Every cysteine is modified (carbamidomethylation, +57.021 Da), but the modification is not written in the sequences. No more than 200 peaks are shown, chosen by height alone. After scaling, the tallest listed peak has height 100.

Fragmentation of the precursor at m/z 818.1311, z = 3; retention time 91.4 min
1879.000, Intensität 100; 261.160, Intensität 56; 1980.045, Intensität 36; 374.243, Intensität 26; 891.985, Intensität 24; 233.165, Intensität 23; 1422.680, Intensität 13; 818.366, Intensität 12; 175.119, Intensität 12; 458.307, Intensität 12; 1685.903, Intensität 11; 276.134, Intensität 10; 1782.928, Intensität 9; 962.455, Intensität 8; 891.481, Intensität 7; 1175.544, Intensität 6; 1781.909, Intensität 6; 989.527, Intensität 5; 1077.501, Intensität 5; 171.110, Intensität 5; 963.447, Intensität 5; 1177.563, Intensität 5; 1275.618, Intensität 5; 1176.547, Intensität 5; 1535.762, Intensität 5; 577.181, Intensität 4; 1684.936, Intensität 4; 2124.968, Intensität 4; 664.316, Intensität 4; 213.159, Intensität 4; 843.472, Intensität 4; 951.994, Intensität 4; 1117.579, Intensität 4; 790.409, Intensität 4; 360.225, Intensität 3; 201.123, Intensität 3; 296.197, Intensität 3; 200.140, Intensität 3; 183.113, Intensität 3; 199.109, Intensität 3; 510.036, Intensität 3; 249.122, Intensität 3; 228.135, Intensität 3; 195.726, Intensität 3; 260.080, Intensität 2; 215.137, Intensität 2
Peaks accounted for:
175.119  y1 +R
458.307  y4 +LGI
989.527  y9
891.481  y16^2
1879.000  y17 +P
1980.045  y18 +T
261.160  b2 +IF
374.243  b3 +L
233.165  a2
183.113  int VT-H2O
199.109  int TP
201.123  int VT
213.159  int LV
360.225  int FLV
Sequences that fit:
- IFLVTPPPLDELKTSEVDLGIR (strong, 90%)
PTMs: none | Share of listed intensity explained: 61% | Bond coverage: 8 of 21 | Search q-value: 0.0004 | Protein: SGNH hydrolase-type esterase domain-containing protein (SMACR_08835, A0A8S8ZB01) | Species: Sordaria macrospora | Order not fixed by the main ion series: I1-F2, P7-K13, T14-D18, L19-I21

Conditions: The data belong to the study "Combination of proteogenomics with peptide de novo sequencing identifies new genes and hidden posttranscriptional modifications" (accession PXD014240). Sample species: Sordaria macrospora. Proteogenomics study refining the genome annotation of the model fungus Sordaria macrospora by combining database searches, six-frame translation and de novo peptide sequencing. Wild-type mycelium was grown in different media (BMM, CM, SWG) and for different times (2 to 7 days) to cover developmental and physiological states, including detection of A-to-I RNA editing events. The proteins were cleaved with trypsin.